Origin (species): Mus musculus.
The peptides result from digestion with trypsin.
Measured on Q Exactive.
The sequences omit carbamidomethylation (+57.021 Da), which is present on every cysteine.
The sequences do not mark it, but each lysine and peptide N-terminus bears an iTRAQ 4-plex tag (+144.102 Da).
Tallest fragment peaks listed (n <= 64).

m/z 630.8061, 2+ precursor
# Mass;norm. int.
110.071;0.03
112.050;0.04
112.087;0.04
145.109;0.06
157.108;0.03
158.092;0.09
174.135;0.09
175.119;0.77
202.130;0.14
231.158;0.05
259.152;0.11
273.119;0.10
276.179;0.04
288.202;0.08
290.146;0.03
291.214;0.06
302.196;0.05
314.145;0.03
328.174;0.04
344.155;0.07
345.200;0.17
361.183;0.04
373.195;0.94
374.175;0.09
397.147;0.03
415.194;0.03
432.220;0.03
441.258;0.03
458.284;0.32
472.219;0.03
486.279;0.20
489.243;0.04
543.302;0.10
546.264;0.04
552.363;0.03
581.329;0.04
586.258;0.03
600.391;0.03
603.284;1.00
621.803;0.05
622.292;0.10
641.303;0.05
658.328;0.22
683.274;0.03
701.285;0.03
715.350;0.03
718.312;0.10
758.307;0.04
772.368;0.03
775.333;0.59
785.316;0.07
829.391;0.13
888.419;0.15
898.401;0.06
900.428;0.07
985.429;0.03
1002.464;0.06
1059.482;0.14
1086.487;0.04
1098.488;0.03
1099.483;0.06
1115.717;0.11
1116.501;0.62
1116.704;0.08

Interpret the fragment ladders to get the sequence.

The precursor ion at m/z 630.8061 carries charge 2+, so its neutral mass is 1259.598 Da.

Reading the y ions from the C-terminus, with water plus a proton (19.018) as the start:
y1 175.119: +156.101 = R
y2 290.146: +115.027 = D
y3 361.183: +71.037 = A
y4 432.220: +71.037 = A
y5 489.243: +57.023 = G
y6 546.264: +57.021 = G
y7 603.284: +57.020 = G
y8 718.312: +115.028 = D
y9 775.333: +57.021 = G
y10 888.419: +113.086 = L/I
y11 1002.464: +114.045 = N
y12 1059.482: +57.018 = G
Last y ion to whole peptide (MH+): 201.12 = G with the terminal +144.10

b series | from N-terminus | start H+ (1.007):
b1 202.130: +201.123 = G with the terminal +144.10
b2 259.152: +57.022 = G
b3 373.195: +114.043 = N
b4 486.279: +113.084 = L/I
b5 543.302: +57.023 = G
b6 658.328: +115.026 = D
b7 715.350: +57.022 = G
b8 772.368: +57.018 = G
b9 829.391: +57.023 = G
b10 900.428: +71.037 = A
b12 1086.487: +186.059 = a gap consistent with A + D, or E + G
Between the last b ion and the whole peptide (MH+ - H2O): 156.11 = R

Match = GGNIGDGGGAADR, mass (calc.) = 1259.598 Da. Note that the steps do not separate L from I.

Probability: 99%
Fragment matches:
y7	603.284
b3	373.195
y1	175.119
y9	775.333
a4	458.284
b6	658.328
b4	486.279
a3	345.200
y10	888.419
y12	1059.482
b1	202.130
b9	829.391
b2	259.152
p-NH3++	622.292
b5	543.302
y2-NH3	273.119
y8	718.312
a1	174.135
y1-NH3	158.092
b10	900.428
y3-NH3	344.155
cleaved tag	145.109
y11	1002.464
a2	231.158
b6-NH3	641.303
p-H2O++	621.803
y9-NH3	758.307
y5	489.243
y6	546.264
y3	361.183
imm. R-NH3	112.087
b12	1086.487
y4-NH3	415.194
y4	432.220
b7	715.350
y2	290.146
y11-NH3	985.429
y7-NH3	586.258
y8-NH3	701.285
y1-H2O	157.108
b8	772.368
y5-NH3	472.219